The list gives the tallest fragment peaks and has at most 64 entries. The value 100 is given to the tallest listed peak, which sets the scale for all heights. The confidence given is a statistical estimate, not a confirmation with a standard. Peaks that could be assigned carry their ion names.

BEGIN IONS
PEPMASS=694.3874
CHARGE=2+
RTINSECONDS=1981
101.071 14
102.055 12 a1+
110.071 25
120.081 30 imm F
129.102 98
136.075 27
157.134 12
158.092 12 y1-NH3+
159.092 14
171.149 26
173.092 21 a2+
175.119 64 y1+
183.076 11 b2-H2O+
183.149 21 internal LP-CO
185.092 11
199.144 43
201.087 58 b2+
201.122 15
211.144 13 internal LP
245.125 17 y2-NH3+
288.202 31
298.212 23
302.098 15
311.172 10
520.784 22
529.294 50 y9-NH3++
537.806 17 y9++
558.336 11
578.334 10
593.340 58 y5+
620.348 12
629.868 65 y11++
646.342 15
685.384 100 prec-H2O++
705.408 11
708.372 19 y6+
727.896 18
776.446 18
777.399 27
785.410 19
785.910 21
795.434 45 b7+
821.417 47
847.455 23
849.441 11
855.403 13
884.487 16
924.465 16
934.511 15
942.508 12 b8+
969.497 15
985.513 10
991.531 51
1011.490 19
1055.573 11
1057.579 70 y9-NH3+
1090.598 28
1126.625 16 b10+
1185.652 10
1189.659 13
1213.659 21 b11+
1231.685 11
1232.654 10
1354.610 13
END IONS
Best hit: EALPIRDFLASR [secure, 99%]
Mods: none
Share of listed intensity explained: 45%
Protein: Thiamine-phosphate synthase (thiE, B2UP54)
Position in protein: 52-63
Neutral mass: 1386.760 Da

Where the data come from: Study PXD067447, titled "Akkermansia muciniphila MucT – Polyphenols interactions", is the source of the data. The specimen is from Akkermansia muciniphila ATCC BAA-835. Conditions of this sample: strain: MucT (ATCC BAA-835); material: cells; medium: basal medium; treatment: vehicle control; time: 21 h. Protein cleavage by trypsin. Instrument: Orbitrap Exploris 480 (fragmentation by HCD).